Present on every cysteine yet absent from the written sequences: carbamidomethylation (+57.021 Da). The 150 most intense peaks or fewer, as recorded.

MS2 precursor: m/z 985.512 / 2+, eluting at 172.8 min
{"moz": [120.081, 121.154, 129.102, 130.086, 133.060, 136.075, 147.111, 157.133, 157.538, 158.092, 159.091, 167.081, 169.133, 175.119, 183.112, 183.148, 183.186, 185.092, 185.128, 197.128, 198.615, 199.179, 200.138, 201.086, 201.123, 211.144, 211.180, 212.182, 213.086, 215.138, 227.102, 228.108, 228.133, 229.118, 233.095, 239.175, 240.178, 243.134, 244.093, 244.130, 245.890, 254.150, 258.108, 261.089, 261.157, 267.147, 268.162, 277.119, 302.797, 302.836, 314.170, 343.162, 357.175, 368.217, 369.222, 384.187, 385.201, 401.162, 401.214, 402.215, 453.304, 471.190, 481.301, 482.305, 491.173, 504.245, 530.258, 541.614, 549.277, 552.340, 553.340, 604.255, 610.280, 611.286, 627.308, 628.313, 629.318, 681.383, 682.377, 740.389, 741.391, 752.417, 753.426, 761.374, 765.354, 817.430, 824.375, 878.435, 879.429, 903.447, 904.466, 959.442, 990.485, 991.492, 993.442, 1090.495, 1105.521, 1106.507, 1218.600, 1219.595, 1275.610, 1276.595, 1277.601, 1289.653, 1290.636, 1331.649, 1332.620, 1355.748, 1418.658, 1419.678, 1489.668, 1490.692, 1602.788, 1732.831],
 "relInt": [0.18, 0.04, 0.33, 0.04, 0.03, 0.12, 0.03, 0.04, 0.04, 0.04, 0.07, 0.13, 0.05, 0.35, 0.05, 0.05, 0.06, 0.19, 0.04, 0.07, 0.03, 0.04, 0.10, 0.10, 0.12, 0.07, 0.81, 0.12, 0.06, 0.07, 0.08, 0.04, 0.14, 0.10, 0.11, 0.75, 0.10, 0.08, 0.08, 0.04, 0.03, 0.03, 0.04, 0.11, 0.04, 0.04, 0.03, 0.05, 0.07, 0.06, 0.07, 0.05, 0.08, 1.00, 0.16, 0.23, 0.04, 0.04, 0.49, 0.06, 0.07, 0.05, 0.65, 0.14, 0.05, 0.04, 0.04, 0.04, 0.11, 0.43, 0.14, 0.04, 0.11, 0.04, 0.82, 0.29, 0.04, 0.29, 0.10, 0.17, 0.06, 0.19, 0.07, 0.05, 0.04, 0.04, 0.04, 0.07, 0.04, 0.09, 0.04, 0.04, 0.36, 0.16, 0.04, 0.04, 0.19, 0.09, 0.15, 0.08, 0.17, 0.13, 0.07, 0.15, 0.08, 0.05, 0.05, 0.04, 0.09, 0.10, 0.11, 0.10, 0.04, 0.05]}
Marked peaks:
175.12	y1
401.21	y3
530.26	y4
627.31	y5
740.39	y6
903.45	y7
990.49	y8
1105.52	y9
1218.60	y10
1289.65	y11
1418.66	y12
1602.79	y14
239.18	b2
368.22	b3
481.30	b4
552.34	b5
681.38	b6
752.42	b7
158.09	y1-17
384.19	y3-17
610.28	y5-17
211.18	a2
453.30	a4
157.13	internal LA-28
183.15	internal IP-28
185.13	internal LA
201.09	internal AE
201.12	internal VE-28
211.14	internal IP
215.14	internal EL-28
227.10	internal PE
229.12	internal VE
243.13	internal EL
314.17	internal ELA
136.08	imm(Y)
212.18	a2 isotope
240.18	b2 isotope
369.22	b3 isotope
402.22	y3 isotope
482.31	b4 isotope
553.34	b5 isotope
611.29	y5-17 isotope
628.31	y5 isotope
629.32	y5 2nd isotope
741.39	y6 isotope
753.43	b7 isotope
991.49	y8 isotope
1219.60	y10 isotope
Possible peptides:
  (+26)-IVELAEALDSYIPEPER (90%)
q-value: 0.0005 | Measured neutral mass: 1969.009 Da | Order not fixed by the main ion series: I1-V2, P15-E16

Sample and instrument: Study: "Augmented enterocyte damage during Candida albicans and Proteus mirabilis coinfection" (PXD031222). The study's record names Candida albicans and Proteus mirabilis HI4320. The sample: strain: HI4320; medium: KBM cell culture medium; treatment: none (unconditioned medium); time: 5 h. Protein cleavage by trypsin. Instrument of acquisition: Q Exactive HF.